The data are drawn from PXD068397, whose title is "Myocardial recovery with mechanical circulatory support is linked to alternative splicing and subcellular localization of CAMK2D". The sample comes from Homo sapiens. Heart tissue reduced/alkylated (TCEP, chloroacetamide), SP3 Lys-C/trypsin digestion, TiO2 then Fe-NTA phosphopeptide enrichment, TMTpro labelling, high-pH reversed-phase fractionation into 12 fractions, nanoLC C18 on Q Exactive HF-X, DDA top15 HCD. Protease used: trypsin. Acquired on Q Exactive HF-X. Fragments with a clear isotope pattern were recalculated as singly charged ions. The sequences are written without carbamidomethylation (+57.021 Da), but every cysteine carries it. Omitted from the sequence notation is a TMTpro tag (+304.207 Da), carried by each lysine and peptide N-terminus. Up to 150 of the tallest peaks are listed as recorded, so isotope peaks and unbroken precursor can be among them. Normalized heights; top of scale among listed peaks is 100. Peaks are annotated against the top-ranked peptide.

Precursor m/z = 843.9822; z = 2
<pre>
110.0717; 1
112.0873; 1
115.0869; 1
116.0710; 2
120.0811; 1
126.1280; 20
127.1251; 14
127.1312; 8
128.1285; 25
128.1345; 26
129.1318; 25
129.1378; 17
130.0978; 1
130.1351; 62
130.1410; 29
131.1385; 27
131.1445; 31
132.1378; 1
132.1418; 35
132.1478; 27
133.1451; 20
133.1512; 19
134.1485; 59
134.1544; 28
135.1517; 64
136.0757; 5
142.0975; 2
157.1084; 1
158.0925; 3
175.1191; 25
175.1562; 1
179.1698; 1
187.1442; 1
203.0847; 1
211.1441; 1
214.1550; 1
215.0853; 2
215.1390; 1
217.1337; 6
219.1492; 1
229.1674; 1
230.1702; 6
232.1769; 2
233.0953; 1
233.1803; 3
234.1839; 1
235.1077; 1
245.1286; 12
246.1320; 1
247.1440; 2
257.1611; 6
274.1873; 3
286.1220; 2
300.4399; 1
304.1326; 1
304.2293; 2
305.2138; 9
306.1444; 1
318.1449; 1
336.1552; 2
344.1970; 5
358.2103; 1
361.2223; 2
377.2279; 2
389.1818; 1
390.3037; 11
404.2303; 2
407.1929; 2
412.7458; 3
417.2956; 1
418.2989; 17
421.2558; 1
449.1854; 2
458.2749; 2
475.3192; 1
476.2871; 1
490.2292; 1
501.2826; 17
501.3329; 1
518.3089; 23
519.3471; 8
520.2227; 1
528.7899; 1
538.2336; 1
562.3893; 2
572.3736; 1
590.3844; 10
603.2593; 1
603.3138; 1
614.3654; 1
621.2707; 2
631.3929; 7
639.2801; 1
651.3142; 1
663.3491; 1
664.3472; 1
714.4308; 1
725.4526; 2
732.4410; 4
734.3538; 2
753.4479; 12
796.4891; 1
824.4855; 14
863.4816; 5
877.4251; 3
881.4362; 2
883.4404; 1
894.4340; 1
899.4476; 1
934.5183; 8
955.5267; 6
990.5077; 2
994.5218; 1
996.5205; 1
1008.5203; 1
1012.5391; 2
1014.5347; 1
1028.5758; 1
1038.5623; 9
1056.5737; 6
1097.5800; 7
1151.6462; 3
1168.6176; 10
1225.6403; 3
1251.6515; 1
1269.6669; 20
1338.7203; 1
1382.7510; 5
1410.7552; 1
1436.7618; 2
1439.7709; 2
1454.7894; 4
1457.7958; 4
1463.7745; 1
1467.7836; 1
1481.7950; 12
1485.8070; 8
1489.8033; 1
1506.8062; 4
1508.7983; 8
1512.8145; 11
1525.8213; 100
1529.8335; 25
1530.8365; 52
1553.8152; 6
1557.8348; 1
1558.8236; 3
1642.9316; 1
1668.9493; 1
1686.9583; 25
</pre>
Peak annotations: 175.1191 [y1+], 274.1873 [y2+], 421.2558 [y3+], 518.3089 [y4+], 631.3929 [y5+], 732.4410 [y6+], 863.4816 [y7+], 934.5183 [y8+], 1097.5800 [y9+], 1168.6176 [y10+], 1269.6669 [y11+], 418.2989 [b1+], 519.3471 [b2+], 590.3844 [b3+], 753.4479 [b4+], 824.4855 [b5+], 955.5267 [b6+], 1056.5737 [b7+], 157.1084 [y1-H2O+], 158.0925 [y1-NH3+], 257.1611 [y2-NH3+], 404.2303 [y3-NH3+], 501.2826 [y4-NH3+], 614.3654 [y5-NH3+], 714.4308 [y6-H2O+], 358.2103 [y6-NH3++], 1251.6515 [y11-H2O+], 501.3329 [b2-H2O+], 572.3736 [b3-H2O+], 1038.5623 [b7-H2O+], 1151.6462 [b8-H2O+], 390.3037 [a1+], 562.3893 [a3+], 725.4526 [a4+], 796.4891 [a5+], 1028.5758 [a7+], 1686.9583 [prec+], 286.1220 [AMT-H2O internal], 304.1326 [AMT internal], 306.1444 [AYA internal], 318.1449 [TAY-H2O internal], 336.1552 [TAY internal], 344.1970 [PFV internal], 407.1929 [TAYA internal], 112.0873 [Imm-R-NH3], 120.0811 [Imm-F], 136.0757 [Imm-Y], 305.2138 [whole tag], 126.1280 [reporter ion], 127.1251 [reporter ion], 127.1312 [reporter ion], 128.1285 [reporter ion], 128.1345 [reporter ion], 129.1318 [reporter ion], 129.1378 [reporter ion], 130.1351 [reporter ion], 130.1410 [reporter ion], 131.1385 [reporter ion], 131.1445 [reporter ion], 132.1378 [reporter ion], 132.1418 [reporter ion], 132.1478 [reporter ion], 133.1451 [reporter ion], 133.1512 [reporter ion], 134.1485 [reporter ion], 134.1544 [reporter ion], 135.1517 [reporter ion]
Proposed sequence: LTAYAMTIPFVR
P(correct): 99%
Lower-ranked matches: none in contention
Molecular formula: C73[13C]7H128N16[15N]2O19S
Theoretical neutral mass: 1685.9499 Da
Mass error: -0.1 ppm
Protein: Trifunctional enzyme subunit alpha, mitochondrial (HADHA, P40939)
Position in protein: 268-279
Taxon: Homo sapiens
Precursor neutral mass: 1685.950 Da
Stretches of unproven order: none